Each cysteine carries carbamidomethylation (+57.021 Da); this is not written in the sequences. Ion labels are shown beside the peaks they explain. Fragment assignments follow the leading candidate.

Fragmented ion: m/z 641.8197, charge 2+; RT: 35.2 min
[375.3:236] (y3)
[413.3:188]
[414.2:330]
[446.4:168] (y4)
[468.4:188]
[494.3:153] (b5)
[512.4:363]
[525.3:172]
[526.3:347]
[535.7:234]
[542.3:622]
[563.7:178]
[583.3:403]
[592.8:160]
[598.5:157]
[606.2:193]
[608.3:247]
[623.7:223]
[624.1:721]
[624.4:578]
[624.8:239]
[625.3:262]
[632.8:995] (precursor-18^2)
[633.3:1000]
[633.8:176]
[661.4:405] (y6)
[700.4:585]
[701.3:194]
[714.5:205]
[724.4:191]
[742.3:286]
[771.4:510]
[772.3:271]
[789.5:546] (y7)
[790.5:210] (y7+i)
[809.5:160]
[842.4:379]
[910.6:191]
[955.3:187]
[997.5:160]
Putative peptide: VGSSYQSQASLR
ID confidence: 0.99
PTMs: none; Formula: C53H87N17O20; Calculated monoisotopic mass: 1281.6313 Da; Explained intensity: 21%; Taxon: Prymnesium parvum

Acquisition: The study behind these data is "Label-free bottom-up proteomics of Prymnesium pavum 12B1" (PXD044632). The sample material stems from Prymnesium parvum. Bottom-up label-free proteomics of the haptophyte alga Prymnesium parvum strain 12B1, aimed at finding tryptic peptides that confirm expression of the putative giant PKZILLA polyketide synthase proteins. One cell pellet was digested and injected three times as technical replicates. Experimental condition: strain: 12B1; material: lyophilized cell pellet; extract: tryptic peptides (urea/SDS lysate). The protein sample was treated with trypsin for digestion. Spectra from Orbitrap Fusion, fragmentation method CID. Fragment tolerance: 0.5 m/z.